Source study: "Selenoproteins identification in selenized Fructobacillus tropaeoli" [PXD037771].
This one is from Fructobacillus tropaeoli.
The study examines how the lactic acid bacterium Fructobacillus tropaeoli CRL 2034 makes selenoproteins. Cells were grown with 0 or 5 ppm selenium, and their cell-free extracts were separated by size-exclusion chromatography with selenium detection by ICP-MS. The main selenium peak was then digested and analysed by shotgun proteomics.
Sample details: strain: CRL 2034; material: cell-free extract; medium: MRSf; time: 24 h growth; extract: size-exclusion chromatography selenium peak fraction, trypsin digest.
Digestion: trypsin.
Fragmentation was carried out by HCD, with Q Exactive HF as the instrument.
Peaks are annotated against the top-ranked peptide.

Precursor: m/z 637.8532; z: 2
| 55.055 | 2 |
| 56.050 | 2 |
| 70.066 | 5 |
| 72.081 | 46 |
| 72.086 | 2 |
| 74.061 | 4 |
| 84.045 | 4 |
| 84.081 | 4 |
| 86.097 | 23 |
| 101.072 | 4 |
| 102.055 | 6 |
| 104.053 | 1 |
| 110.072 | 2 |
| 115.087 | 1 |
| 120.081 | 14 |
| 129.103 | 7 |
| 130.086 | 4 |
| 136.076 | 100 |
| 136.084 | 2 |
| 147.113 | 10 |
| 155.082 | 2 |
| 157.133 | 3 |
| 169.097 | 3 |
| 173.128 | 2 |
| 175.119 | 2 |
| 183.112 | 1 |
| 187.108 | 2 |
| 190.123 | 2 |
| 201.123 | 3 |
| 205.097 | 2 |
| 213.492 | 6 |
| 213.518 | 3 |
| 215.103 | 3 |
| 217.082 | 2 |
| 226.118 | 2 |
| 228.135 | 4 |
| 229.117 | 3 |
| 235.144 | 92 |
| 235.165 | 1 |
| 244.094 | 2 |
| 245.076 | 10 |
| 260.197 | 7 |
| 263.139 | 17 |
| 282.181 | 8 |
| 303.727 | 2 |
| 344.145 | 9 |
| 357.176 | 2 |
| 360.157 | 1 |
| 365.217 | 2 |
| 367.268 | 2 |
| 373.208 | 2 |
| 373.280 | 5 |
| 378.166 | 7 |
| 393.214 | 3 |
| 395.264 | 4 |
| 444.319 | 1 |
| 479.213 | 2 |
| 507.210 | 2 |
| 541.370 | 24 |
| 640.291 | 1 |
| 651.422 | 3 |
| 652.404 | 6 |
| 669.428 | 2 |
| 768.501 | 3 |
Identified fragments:
136.076: immonium Y
235.144: a2
72.081: immonium V
541.370: y5
86.097: immonium L/I
263.139: b2
245.076: internal N[Deamidated]E
147.113: y1
344.145: internal VN[Deamidated]E
282.181: internal PAL
378.166: b3
260.197: y2
129.103: y1-H2O
652.404: y6-NH3
102.055: immonium E
70.066: immonium P
373.280: y3
395.264: internal PALI
130.086: y1-NH3
84.081: immonium K-NH3
84.045: immonium E-H2O
228.135: internal VQ
101.072: immonium Q
201.123: internal EV-CO
215.103: internal VN[Deamidated]
768.501: y7
229.117: internal EV
169.097: internal PA
507.210: b4
217.082: internal N[Deamidated]E-CO
479.213: a4
226.118: internal QP
669.428: y6
187.108: internal VN[Deamidated]-CO
357.176: internal EVQ
360.157: b3-H2O
444.319: y4
Candidates: {"YVN[Deamidated]EVQPALIK": "confident"}
PTMs: deamidation on N3 | Chemical formula: C59H95N13O18 | Calculated mass: 1273.6918 Da | Error: +0.0 ppm | Intensity explained: 86% | Bonds covered: 9 of 10 | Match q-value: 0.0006 | Organism: Fructobacillus tropaeoli | Measured neutral mass: 1273.692 Da